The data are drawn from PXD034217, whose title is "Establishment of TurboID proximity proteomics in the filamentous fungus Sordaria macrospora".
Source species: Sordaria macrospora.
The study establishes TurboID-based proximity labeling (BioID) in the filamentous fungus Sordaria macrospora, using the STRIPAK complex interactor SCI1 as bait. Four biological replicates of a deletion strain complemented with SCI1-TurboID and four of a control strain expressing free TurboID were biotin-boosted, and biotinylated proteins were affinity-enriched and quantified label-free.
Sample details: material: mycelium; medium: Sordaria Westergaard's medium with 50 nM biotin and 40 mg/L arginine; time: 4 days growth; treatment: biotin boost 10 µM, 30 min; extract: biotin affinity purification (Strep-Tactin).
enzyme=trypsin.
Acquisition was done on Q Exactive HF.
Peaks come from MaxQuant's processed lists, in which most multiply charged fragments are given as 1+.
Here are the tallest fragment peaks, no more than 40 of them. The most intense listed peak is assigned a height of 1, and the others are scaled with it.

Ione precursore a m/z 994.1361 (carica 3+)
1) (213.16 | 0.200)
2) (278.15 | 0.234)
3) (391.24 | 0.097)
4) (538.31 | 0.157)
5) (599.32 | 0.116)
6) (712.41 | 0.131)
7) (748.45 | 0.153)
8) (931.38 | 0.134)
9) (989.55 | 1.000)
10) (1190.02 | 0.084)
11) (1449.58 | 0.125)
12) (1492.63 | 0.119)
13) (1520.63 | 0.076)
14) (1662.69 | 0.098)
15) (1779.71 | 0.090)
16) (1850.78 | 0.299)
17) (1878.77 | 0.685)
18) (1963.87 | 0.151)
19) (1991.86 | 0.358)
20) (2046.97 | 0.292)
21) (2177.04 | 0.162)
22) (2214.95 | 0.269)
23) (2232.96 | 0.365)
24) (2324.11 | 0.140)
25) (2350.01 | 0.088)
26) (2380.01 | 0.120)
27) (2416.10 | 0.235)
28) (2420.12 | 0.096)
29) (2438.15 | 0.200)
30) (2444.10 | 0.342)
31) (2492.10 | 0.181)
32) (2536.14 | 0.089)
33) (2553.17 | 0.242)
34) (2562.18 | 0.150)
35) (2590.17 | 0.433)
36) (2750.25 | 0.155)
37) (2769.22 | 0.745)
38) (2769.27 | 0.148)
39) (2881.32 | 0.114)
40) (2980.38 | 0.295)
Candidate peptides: {"VLSEDNFESLYNAAASEIPGSPIFIMK and a calcium ion in place of two protons (+37.947 Da), position not fixed by the fragments": "40%", "something unlisted": "60%"}
Explained peaks: 213.16 b2 | 278.15 y2 | 391.24 y3 | 538.31 y4 | 599.32 internal PGSPIF | 748.45 y6 | 989.55 y9 | 1449.58 b12 | 1492.63 a13 | 1520.63 b13 | 1662.69 b15 | 1850.78 a17 | 1878.77 b17 | 1963.87 a18 | 1991.86 b18 | 2214.95 b21-18 | 2232.96 b21 | 2420.12 y22-17 | 2562.18 a24 | 2590.17 b24 | 2750.25 y25-18 | 2881.32 y26 | 2980.38 precursor